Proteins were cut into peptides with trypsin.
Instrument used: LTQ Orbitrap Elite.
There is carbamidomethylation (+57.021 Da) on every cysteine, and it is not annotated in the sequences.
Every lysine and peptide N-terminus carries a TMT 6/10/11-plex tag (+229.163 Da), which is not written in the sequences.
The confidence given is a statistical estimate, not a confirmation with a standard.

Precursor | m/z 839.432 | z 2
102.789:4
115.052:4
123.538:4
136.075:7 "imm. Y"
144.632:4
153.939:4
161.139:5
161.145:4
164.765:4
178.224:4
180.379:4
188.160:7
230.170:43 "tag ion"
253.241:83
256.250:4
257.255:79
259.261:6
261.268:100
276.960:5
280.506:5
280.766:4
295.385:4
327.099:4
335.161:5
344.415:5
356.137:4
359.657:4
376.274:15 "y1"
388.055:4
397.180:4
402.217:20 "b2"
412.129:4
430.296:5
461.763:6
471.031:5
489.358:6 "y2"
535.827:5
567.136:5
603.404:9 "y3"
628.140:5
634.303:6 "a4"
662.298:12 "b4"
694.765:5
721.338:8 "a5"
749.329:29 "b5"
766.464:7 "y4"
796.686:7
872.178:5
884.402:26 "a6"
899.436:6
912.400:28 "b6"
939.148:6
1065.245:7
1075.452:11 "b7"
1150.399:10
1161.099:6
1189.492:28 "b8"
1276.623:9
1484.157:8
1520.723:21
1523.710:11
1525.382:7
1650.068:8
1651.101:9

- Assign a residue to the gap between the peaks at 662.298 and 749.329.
  The two peaks differ by 87.031; this matches serine (S), residue mass 87.032.

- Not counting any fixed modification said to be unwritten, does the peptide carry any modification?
  No, nothing to report.

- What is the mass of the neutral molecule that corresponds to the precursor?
  It is 1676.849 Da, since (m/z − 1.00728) × 2 gives that value.

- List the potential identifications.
  GDMESYYNLK
Confidence: firm
Alternative assignments: none

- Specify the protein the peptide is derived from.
  Neurofilament medium polypeptide (Neurofilament 3) (MGAL_10B066059, A0A8B6BJC2), residues 334 to 343 (other genes whose proteins hold it: 1).

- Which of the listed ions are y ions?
  y1, y2, y3 and y4.

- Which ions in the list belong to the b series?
  b2, b4, b5, b6, b7 and b8.

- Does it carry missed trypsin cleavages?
  None.